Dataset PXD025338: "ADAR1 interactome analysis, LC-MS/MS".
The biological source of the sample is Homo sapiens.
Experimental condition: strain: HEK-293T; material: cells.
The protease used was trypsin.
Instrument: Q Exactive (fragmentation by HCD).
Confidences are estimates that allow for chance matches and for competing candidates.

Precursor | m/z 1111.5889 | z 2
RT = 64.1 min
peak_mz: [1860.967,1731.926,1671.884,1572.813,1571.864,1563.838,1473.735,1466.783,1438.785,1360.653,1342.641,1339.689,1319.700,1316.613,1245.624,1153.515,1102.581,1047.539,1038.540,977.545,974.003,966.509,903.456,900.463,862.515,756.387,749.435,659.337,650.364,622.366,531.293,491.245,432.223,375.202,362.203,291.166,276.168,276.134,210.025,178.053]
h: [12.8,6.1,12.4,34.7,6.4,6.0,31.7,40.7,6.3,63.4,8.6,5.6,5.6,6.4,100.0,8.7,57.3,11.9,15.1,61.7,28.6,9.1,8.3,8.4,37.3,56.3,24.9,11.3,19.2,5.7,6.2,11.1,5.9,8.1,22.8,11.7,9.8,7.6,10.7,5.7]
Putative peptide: FKFQVVIN[+0.9840]GREFPPAEAGSK
How sure: secure
Alternative assignments: none close
Modifications: deamidation on N8 | Precursor error: +4.5 ppm | Backbone bonds with an ion: 14 of 19 | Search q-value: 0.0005 | Protein match: Double-stranded RNA-specific adenosine deaminase (ADAR, P55265) | Precursor neutral mass: 2221.163 Da | Order not fixed by the main ion series: F1-K2, G9-E11, P14-A15, G18-S19
Identified fragments: 291.166: y3, 362.203: y4, 491.245: y5, 659.337: y7, 756.387: y8, 903.456: y9, 1245.624: y12, 1360.653: y13, 1473.735: y14, 1572.813: y15, 1671.884: y16, 900.463: y17^2, 974.003: y18^2, 276.168: b2, 650.364: b5, 749.435: b6, 862.515: b7, 977.545: b8, 1319.700: b11, 1466.783: b12, 1563.838: b13, 1731.926: b15, 1860.967: b16, 966.509: b17^2, 1038.540: b19^2, 1342.641: y13-H2O, 1438.785: a12, 1102.581: precursor-H2O^2, 276.134: int(FQ), 375.202: int(FQV)